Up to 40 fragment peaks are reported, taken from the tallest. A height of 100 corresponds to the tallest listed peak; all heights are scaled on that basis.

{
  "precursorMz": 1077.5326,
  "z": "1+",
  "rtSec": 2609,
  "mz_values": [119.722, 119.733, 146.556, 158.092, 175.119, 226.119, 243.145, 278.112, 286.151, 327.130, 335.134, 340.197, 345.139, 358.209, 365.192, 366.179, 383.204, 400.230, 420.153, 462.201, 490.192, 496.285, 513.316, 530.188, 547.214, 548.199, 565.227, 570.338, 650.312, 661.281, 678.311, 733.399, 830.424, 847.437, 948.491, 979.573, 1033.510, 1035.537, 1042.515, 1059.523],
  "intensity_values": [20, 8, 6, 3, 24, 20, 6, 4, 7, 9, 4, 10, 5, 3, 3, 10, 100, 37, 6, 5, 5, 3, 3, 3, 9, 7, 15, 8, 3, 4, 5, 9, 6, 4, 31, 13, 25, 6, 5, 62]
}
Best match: ETNYGIPQR
Estimated probability: 0.99
Chemical formula: C46H72N14O16 | Precursor error: +0.2 ppm | Explained intensity: 52% | Backbone bonds with an ion: 7 of 8 | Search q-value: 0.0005 | Source protein: Small ribosomal subunit protein RACK1 (RACK1, P63244) | Location: 49-57
Interpreted peaks: 175.119 y1; 226.119 PQ internal; 278.112 NY internal; 335.134 NYG internal; 345.139 b3; 400.230 y3; 490.192 b4-H2O; 496.285 y4-NH3; 513.316 y4; 547.214 b5-H2O; 548.199 b5-NH3; 565.227 b5; 570.338 y5; 650.312 a6; 661.281 b6-NH3; 678.311 b6; 733.399 y6; 830.424 y7-NH3; 847.437 y7; 948.491 y8; 1059.523 precursor-H2O

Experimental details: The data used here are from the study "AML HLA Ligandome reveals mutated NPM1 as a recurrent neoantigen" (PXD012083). The sample under study is from Homo sapiens. The sample: clinical group: acute myeloid leukemia; extract: HLA-bound peptides (immunoprecipitation). A protease was not used on the sample before the peptides were measured. The fragments were produced by HCD.